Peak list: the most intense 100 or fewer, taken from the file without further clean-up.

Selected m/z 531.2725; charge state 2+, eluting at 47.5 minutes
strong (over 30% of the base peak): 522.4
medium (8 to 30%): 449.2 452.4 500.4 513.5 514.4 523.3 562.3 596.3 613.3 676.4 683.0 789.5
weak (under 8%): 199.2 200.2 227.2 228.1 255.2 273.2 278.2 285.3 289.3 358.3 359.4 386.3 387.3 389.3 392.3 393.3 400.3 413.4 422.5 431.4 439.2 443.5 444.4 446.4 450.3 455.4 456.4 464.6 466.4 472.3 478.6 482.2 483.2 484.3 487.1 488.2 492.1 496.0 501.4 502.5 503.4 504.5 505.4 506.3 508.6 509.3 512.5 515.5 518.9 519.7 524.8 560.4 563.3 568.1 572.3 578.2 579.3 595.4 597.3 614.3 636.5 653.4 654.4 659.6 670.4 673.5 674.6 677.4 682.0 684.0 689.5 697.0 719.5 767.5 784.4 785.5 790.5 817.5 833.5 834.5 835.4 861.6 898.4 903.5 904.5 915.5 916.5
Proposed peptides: {"GTNLNIGNMK": "99%"}
PTMs: none; Formula: C43H76N14O15S; Calculated mass: 1060.5335 Da; Precursor mass error: -2.9 ppm; Explained intensity: 63%; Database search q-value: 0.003; Protein: Sema domain-containing protein (A0A8W8LTF4); Residues: 931-940; Taxon: Magallana gigas; Termini: one end was not made by the enzyme; Residues the ladder does not order: G1-T2
Assignments: b3 = 273.2, y2 = 278.2, a4 = 358.3, b4 = 386.3, b4 isotope = 387.3, y3 = 392.3, y3 isotope = 393.3, y4 = 449.2, y4 isotope = 450.3, y8 2+ = 452.4, b5-NH3 = 483.2, b5-NH3 isotope = 484.3, b5 = 500.4, b5 isotope = 501.4, parent-H2O 2+ = 522.4, y5 = 562.3, y5 isotope = 563.3, b6-NH3 = 596.3, b6-NH3 isotope = 597.3, b6 = 613.3, b6 isotope = 614.3, b7-NH3 = 653.4, b7-NH3 isotope = 654.4, b7 = 670.4, y6 = 676.4, y6 isotope = 677.4, b8 = 784.4, b8 isotope = 785.5, y7 = 789.5, y7 isotope = 790.5, y8 = 903.5, y8 isotope = 904.5, b9 = 915.5, b9 isotope = 916.5

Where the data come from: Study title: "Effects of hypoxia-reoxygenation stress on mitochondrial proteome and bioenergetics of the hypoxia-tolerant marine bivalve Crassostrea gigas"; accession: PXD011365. The analysed material came from Magallana gigas. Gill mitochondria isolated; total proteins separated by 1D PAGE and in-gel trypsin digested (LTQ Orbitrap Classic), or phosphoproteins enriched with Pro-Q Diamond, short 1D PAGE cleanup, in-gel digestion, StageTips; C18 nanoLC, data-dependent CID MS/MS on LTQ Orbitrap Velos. Enzymatic digestion was performed using trypsin. Precursors were fragmented using CID. Fragment m/z values are accurate only to about 0.5.